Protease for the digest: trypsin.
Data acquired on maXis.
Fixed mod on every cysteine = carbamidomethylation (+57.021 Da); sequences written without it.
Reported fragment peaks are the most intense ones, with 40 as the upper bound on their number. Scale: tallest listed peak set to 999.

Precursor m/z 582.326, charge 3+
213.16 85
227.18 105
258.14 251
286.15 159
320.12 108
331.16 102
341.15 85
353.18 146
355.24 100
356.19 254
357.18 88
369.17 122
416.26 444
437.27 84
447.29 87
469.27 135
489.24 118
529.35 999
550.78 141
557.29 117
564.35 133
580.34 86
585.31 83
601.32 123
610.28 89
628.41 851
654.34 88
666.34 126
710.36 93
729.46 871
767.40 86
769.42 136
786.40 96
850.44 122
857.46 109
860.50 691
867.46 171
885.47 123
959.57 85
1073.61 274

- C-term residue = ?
  Arginine, symbol R.

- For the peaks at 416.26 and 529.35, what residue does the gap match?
  Measured gap 113.09 versus residue mass 113.08: a match to leucine or isoleucine (L/I).

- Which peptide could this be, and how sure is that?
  {"SLGLETAGGVMTVLIQR": 0.99}

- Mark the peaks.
  416.26: y3
529.35: y4
628.41: y5
729.46: y6
860.50: y7
959.57: y8
1073.61: y10
258.14: b3
601.32: b6
786.40: b9
885.47: b10
286.15: y2-NH3
654.34: b7-H2O
867.46: b10-H2O
213.16: internal VL
227.18: internal LI
355.24: internal LIQ

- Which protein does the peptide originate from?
  Heat shock 70 kDa protein 3 (HSP70-3, O65719), residues 406 to 422.

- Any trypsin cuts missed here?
  Missed sites: 0.